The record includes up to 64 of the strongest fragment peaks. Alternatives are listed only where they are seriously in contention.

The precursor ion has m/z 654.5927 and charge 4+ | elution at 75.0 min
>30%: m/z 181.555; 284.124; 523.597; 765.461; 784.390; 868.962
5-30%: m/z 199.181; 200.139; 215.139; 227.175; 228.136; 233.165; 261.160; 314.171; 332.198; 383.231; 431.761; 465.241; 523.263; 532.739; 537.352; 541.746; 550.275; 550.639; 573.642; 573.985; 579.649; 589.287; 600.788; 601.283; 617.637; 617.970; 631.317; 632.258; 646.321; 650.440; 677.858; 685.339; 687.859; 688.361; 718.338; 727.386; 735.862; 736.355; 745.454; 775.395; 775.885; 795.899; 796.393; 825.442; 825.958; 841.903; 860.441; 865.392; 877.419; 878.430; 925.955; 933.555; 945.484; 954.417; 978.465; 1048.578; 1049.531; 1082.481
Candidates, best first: {"ARPVILDPADPTGNVAGGNPEGWRR": "probable"}
Elemental formula: C113H179N37O35
Matched intensity: 43%
Neutral mass: 2614.342 Da
Fragment assignments: 228.14 [internal VAG], 284.12 [internal DPA], 383.23 [b7(2+)], 431.76 [b8(2+)], 523.26 [y15(3+)], 523.60 [y15(3+) isotope], 537.35 [b5], 550.28 [y10(2+)], 617.64 [y18(3+)], 617.97 [y18(3+) isotope], 650.44 [b6], 685.34 [y13(2+)], 735.86 [y14(2+)], 765.46 [b7], 775.89 [y15-NH3(2+)], 784.39 [y15(2+)], 841.90 [y16(2+)], 877.42 [y17(2+)], 925.96 [y18(2+)], 933.56 [b9], 1048.58 [b10]

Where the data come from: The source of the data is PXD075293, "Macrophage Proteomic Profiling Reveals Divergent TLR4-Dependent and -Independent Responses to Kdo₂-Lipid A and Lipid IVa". The sample analysed here came from Mus musculus. Immortalized mouse bone-marrow-derived macrophages were stimulated with hexa-acylated Kdo2-lipid A or tetra-acylated lipid IVa extracellularly, by transfection, or by Pam3CSK4 priming followed by transfection (non-canonical inflammasome stimulation), and profiled by label-free proteomics. These runs are a pilot comparing acyloxyacyl hydrolase (AOAH) knockout and wild-type macrophages under double stimulation with Kdo2-lipid A. Experimental condition: strain: immortalized bone-marrow-derived macrophages (iBMDM); material: cells; genotype: wild type; treatment: Pam3CSK4 priming then transfected Kdo2-lipid A (double stimulation); time: 6 h priming then 24 h transfection. enzyme=trypsin. Instrument: LTQ Orbitrap Elite, HCD.